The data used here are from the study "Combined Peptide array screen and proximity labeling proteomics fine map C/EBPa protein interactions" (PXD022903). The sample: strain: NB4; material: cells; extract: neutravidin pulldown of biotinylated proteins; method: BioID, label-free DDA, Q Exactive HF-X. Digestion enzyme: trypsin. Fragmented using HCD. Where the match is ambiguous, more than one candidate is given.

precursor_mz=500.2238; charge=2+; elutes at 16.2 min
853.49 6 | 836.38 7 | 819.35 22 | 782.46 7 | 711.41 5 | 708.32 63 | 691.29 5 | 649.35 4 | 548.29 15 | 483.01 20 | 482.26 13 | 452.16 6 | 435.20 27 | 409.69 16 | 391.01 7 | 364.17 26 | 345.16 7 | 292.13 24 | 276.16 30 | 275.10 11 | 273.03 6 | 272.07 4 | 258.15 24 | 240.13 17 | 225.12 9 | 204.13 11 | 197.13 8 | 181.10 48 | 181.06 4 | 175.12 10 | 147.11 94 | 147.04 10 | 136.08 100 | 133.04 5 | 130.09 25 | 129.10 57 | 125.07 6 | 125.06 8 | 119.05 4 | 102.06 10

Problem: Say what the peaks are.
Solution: 147.11 = y1, 204.13 = y2, 364.17 = y3, 435.20 = y4, 548.29 = y5, 708.32 = y6, 836.38 = y7, 292.13 = b2, 452.16 = b3, 129.10 = y1-H2O, 130.09 = y1-NH3, 691.29 = y6-NH3, 819.35 = y7-NH3, 275.10 = b2-NH3, 345.16 = int. C(+57.02)LA, 133.04 = imm(C(cam)), 136.08 = imm(Y)

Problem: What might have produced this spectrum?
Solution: YQC(+57.02)LAC(+57.02)GK
How sure: 0.99